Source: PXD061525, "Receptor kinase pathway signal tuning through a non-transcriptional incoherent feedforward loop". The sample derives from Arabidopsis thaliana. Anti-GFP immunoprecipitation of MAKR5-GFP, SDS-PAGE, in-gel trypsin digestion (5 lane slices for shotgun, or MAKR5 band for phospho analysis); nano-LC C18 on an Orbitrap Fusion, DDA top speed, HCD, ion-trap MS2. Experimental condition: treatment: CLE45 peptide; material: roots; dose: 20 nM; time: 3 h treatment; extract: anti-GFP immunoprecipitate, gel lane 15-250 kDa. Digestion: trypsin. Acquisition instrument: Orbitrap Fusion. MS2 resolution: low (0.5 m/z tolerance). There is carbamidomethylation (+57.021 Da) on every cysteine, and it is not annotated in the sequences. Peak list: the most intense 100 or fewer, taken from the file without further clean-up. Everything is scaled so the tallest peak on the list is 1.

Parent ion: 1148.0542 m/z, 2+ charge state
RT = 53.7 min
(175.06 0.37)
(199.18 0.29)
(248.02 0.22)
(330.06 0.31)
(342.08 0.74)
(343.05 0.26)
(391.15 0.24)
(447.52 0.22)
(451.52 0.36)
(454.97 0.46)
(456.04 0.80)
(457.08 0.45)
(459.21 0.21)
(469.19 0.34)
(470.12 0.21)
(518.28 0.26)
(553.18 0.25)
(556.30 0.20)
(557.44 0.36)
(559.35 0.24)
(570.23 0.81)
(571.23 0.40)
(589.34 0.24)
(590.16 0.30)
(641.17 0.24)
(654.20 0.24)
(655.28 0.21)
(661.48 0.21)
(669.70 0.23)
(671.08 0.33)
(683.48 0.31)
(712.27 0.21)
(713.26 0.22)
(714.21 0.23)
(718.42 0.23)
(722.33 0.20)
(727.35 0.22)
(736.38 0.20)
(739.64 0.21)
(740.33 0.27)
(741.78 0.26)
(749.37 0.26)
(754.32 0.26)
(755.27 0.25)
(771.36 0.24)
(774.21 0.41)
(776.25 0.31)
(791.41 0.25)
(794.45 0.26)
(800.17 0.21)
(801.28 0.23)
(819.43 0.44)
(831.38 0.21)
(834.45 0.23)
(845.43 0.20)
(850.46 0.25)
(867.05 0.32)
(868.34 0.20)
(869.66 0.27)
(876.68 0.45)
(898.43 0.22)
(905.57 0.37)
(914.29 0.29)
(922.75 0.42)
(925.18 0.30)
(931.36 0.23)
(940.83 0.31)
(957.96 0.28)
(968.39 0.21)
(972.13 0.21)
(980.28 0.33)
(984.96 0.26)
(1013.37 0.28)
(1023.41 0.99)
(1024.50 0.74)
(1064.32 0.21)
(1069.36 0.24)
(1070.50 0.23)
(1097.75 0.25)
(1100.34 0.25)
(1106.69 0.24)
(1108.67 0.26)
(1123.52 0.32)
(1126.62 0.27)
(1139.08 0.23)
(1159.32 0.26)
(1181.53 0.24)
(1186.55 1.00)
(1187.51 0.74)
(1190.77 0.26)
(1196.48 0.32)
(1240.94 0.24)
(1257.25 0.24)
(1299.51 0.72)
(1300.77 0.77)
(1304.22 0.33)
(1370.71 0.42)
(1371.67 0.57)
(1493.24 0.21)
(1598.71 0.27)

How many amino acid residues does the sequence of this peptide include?
Length: 20 residues.

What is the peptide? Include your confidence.
EIPEDLDLALYGFTEADLDR
Confidence in the match: 99%
Other contenders: none found

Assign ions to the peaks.
- 175.06: y(1)
- 469.19: b(4)
- 518.28: y(4)
- 556.30: a(5)
- 589.34: y(5)
- 718.42: y(6)
- 819.43: y(7)
- 968.39: a(9)
- 1023.41: y(9)
- 1024.50: y(9)+i
- 1139.08: p-H2O^2
- 1186.55: y(10)
- 1187.51: y(10)+i
- 1299.51: y(11)
- 1370.71: y(12)
- 1598.71: y(14)

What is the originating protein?
2-oxoglutarate dehydrogenase, mitochondrial (At3g55410, F4IWV2), residues 147 to 166 (shared; other genes: 2).

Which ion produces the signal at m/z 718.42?
The m/z 718.42 peak is y(6), meaning the last 6 residues (EADLDR), charge 1+.

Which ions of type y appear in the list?
y1, y4, y5, y6, y7, y9, y10, y11, y12 and y14.

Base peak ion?
m/z 1186.55 is identified as y(10), representing the last 10 residues (YGFTEADLDR), charge 1+.